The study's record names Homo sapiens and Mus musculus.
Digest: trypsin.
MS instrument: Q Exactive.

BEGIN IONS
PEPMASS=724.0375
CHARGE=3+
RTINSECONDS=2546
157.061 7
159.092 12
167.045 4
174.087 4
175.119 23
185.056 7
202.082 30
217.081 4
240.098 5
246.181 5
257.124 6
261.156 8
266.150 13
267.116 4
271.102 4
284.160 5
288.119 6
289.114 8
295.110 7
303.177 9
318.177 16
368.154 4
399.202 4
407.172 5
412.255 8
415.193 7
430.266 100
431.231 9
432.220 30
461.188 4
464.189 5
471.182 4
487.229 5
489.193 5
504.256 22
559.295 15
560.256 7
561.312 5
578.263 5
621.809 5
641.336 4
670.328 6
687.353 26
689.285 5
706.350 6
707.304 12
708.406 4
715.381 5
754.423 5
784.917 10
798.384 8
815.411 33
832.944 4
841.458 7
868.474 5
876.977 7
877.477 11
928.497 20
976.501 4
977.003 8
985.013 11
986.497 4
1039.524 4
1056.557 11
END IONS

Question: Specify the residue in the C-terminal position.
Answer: It is arginine (R).

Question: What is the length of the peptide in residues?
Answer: Residues: 18.

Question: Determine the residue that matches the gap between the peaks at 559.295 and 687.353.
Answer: A difference of 128.058 is observed; it matches glutamine (Q), residue mass 128.059.

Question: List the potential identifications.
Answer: SNSEALKQQQQLQQQQQR
P(correct): 0.99
Not ruled out: n/a

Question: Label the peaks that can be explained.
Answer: y1 (175.12) | y2 (303.18) | y4 (559.30) | y5 (687.35) | y6 (815.41) | y7 (928.50) | y8 (1056.56) | y12++ (784.92) | y13++ (841.46) | y14++ (876.98) | y16++ (985.01) | b2 (202.08) | b3 (289.11) | b5 (489.19) | b9 (986.50) | b11++ (621.81) | y5-NH3 (670.33) | y6-NH3 (798.38) | y8-NH3 (1039.52) | y13-NH3++ (832.94) | y16-NH3++ (976.50) | b2-NH3 (185.06) | b3-H2O (271.10) | b5-H2O (471.18) | a2 (174.09) | SE internal (217.08) | QQ internal (257.12) | SEA internal (288.12) | y14++ 13C (877.48) | y16-NH3++ 13C (977.00)

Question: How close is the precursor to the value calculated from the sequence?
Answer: Calculated m/z: 724.0368; error: +0.9 ppm.

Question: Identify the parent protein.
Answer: Misshapen-like kinase 1 (MINK1, Q8N4C8, Homo sapiens), residues 364 to 381 (shared; other genes: 1).

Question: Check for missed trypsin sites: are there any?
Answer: 1 found, after K7.